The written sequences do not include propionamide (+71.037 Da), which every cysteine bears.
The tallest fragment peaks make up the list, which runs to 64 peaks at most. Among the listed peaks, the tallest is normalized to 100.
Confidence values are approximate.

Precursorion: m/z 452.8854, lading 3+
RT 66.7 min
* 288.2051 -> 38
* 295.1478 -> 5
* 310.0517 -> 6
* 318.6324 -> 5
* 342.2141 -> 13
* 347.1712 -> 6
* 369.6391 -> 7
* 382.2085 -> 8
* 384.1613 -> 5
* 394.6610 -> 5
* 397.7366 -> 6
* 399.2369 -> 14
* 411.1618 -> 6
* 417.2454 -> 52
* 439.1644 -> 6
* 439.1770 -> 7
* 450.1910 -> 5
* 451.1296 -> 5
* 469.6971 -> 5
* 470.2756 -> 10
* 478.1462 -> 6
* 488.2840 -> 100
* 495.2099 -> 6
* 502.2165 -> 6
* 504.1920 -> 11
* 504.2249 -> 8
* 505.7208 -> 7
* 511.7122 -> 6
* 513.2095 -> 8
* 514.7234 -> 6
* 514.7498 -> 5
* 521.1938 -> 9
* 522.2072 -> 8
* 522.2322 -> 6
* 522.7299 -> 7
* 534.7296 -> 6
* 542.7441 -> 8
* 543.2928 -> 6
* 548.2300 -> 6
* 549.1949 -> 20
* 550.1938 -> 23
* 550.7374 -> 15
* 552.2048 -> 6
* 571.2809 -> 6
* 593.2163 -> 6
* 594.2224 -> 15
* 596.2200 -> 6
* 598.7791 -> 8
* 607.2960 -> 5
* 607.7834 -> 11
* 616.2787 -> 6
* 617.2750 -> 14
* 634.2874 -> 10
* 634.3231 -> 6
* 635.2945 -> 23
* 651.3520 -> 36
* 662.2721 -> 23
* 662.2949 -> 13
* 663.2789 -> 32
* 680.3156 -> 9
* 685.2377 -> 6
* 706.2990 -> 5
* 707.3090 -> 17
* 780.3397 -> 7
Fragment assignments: 288.21 -> y2 +LR; 417.25 -> y3 +E; 488.28 -> y4 +A; 651.35 -> y5 +Y; 522.23 -> y8^2 +PE(fe)L; 593.22 -> b5; 706.30 -> b6 +L; 399.24 -> y3-18; 470.28 -> y4-18; 634.32 -> y5-17; 513.21 -> y8-18^2; 522.73 -> y8^2 isotope
Peptide: VLTPELYAELR, carrying an iron(III) ion in place of three protons (+52.911 Da) at an undetermined site
Match confidence: very likely, 90%
Protein: Creatine kinase B-type (CKB, P12277) | Location: 33-43 | Protein's organism: Homo sapiens | Observed mass: 1355.634 Da

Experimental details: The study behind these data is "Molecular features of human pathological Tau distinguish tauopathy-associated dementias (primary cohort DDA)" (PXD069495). The sample analysed here came from Homo sapiens. The sample: material: cerebral cortex; clinical group: Alzheimer disease; extract: sarkosyl-insoluble fraction. Enzyme used for proteolysis: trypsin. These spectra were measured on timsTOF Pro.